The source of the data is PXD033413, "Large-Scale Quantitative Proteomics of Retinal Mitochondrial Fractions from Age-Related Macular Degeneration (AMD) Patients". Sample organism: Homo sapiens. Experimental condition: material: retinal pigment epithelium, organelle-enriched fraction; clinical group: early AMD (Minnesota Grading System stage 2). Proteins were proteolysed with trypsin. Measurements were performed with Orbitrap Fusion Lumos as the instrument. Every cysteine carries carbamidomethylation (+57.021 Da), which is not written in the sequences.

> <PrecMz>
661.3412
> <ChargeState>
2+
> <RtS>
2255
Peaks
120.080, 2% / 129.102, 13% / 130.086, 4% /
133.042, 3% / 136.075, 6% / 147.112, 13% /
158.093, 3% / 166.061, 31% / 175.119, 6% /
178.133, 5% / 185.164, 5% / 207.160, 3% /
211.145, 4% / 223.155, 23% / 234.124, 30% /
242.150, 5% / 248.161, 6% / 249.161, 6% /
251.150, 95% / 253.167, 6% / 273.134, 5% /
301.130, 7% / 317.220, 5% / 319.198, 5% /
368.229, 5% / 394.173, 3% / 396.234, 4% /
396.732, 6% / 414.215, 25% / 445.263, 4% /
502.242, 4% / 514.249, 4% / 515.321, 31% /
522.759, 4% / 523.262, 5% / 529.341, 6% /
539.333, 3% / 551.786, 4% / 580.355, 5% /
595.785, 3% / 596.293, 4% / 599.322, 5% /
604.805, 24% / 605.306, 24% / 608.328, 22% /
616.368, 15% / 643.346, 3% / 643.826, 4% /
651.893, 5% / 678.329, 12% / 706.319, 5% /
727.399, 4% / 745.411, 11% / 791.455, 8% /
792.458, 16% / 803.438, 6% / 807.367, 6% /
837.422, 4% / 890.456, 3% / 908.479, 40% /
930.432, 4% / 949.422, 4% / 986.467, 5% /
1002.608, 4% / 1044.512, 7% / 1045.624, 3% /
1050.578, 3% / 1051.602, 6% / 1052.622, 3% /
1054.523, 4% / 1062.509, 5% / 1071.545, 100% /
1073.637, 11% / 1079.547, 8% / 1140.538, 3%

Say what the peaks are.
1071.545 (y9); 251.150 (b2); 908.479 (y8); 515.321 (y5); 414.215 (b3); 605.306 (y10 2+ iso1); 604.805 (y10 2+); 223.155 (a2); 616.368 (y6); 147.112 (y1); 129.102 (y1-H2O); 678.329 (a5); 745.411 (y7); 301.130 (int HY); 136.075 (Y immonium); 249.161 (y5-H2O 2+); 807.367 (b6); 1062.509 (b9); 317.220 (y3); 273.134 (int HY-CO); 706.319 (b5); 596.293 (y10-NH3 2+); 727.399 (y7-H2O); 130.086 (y1-NH3); 1054.523 (y9-NH3); 890.456 (y8-H2O)

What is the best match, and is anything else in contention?
* LHYYETPTGIK: high, 99%

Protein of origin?
Trafficking protein particle complex subunit 1 (TRAPPC1, Q9Y5R8), residues 71 to 81.

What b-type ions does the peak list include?
b2, b3, b5, b6 and b9.